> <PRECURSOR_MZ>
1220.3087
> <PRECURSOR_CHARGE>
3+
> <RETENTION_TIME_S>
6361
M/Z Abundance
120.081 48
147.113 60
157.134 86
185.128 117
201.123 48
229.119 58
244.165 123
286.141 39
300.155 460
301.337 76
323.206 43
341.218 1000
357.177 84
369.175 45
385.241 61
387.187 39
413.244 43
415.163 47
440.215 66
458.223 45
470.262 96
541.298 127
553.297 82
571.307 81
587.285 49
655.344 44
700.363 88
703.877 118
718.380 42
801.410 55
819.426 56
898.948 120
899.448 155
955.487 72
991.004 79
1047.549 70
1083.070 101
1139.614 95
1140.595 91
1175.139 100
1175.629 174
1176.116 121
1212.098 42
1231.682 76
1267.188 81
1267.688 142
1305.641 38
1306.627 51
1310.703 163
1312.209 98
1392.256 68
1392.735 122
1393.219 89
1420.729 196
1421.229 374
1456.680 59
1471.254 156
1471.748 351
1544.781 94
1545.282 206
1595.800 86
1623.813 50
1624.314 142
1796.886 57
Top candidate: ALDLGTFTGYSALALALALPEAGRVVTCEVDAEPPK, secure
Mods: none; Formula: C164H264N40O52S; Monoisotopic mass: 3657.8964 Da; Error: +2.1 ppm; Intensity explained: 71%; Bond coverage: 21 of 35; Organism: Mus musculus; Measured neutral mass: 3657.904 Da; Order taken from the database: A1-L2, G9-Y10, P20-D31, A32-E33
Fragment assignments: imm F = 120.081; y(1) = 147.113; a(2) = 157.134; b(2) = 185.128; internal VT = 201.123; internal LD = 229.119; y(2) = 244.165; internal DLG = 286.141; b(3) = 300.155; y(3)-H2O = 323.206; y(3) = 341.218; a(4) = 385.241; internal DLGT = 387.187; b(4) = 413.244; b(5) = 470.262; y(5) = 541.298; b(6)-H2O = 553.297; b(6) = 571.307; b(7)-H2O = 700.363; b(7) = 718.380; b(8)-H2O = 801.410; b(8) = 819.426; y(17)^2 = 898.948; y(17)^2+i = 899.448; y(18)^2 = 955.487; y(19)^2 = 991.004; y(20)^2 = 1047.549; y(21)^2 = 1083.070; y(22)^2 = 1139.614; y(23)^2 = 1175.139; y(24)^2 = 1231.682; y(25)^2 = 1267.188; y(25)^2+i = 1267.688; y(26)^2 = 1310.703; y(28)^2 = 1420.729; y(28)^2+i = 1421.229; y(29)^2 = 1471.254; y(29)^2+i = 1471.748; y(17) = 1796.886

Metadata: Sample from Mus musculus. Conditions of this sample: strain: C57BL/10J; extract: SDS lysate, MED FASP LysC and trypsin digest. Digestion protease: trypsin. Measured on Q Exactive HF (HCD).